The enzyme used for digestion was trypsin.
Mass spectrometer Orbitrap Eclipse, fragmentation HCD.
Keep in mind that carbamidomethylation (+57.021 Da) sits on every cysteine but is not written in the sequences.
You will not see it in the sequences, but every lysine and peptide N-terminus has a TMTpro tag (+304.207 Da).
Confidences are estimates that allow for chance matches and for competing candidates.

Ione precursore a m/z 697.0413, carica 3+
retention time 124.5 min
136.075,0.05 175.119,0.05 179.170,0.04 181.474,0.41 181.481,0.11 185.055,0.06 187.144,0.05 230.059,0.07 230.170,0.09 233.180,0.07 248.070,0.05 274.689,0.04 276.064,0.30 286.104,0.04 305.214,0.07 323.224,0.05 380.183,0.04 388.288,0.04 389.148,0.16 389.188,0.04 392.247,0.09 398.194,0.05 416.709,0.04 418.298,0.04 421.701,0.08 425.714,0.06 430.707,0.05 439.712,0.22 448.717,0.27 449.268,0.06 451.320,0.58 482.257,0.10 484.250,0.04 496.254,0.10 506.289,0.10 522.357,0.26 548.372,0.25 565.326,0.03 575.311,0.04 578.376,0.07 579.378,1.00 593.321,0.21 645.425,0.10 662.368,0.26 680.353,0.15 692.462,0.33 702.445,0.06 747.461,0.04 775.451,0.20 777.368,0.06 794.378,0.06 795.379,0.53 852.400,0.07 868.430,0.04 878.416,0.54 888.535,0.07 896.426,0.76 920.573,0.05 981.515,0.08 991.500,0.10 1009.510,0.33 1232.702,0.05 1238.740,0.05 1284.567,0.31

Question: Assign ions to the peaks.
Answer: 451.32 (y1 +K), 522.36 (y2 +A), 579.38 (y3 +G), 692.46 (y4 +L), 920.57 (y6 +DL), 392.25 (b1 +S), 449.27 (b2 +G), 506.29 (b3 +G), 593.32 (b4 +S), 680.35 (b5 +S), 795.38 (b6 +D), 896.43 (b7 +T), 1009.51 (b8 +I), 1284.57 (b10 +CD), 575.31 (b4-H2O), 777.37 (b6-H2O), 878.42 (b7-H2O), 991.50 (b8-H2O), 565.33 (a4), 868.43 (a7), 981.52 (a8), 248.07 (int. CD-CO), 276.06 (int. CD), 389.15 (int. ICD), 305.21 (tag ion)

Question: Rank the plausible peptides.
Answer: SGGSSDTICDLLGAK (99%)

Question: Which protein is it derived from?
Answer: Cytosolic purine 5'-nucleotidase (NT5C2, P49902, Homo sapiens), residues 328 to 342; the same sequence is also encoded elsewhere (other genes: 1).